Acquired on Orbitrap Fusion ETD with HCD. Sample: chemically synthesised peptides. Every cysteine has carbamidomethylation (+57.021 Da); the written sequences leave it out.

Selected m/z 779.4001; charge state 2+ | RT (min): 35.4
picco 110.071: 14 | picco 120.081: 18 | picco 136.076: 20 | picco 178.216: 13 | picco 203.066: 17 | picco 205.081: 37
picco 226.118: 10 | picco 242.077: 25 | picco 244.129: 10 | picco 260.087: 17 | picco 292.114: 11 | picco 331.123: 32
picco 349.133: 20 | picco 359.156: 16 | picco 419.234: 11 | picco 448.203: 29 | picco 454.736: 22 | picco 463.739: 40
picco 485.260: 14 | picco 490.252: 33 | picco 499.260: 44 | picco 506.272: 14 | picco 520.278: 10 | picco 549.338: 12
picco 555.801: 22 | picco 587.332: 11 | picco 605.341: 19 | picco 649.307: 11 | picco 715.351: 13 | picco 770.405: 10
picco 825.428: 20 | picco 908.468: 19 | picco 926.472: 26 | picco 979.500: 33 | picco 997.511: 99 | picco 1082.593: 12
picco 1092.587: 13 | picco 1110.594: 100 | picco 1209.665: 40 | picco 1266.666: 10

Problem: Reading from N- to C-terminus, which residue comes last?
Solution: Alanine, written A.

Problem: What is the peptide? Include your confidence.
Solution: APLHSVGYTALVGSDA
Confidence: firm, 99%

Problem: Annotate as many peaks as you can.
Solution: 205.081 y2 +DA; 292.114 y3 +S; 349.133 y4 +G; 448.203 y5 +V; 506.272 b5; 605.341 b6 +V; 825.428 b8 +GY; 926.472 b9 +T; 463.739 b9^2+; 997.511 b10 +A; 499.260 b10^2+; 1110.594 b11 +L; 555.801 b11^2+; 1209.665 b12 +V; 331.123 y4-H2O; 587.332 b6-H2O; 908.468 b9-H2O; 454.736 b9-H2O^2+; 979.500 b10-H2O; 490.252 b10-H2O^2+; 1092.587 b11-H2O; 1082.593 a11; 203.066 int. SD; 226.118 int. SVG-H2O; 242.077 int. GSD-H2O; 244.129 int. SVG; 260.087 int. GSD; 359.156 int. VGSD; 110.071 imm H; 136.076 imm Y

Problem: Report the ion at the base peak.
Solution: The ion b11 accounts for m/z 1110.594: the first 11 residues (APLHSVGYTAL), charge 1+.

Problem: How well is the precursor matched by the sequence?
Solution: The m/z should be 779.3990 in theory, so the error is +1.4 ppm.

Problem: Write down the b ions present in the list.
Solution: b5, b6, b8, b9, b10, b11 and b12.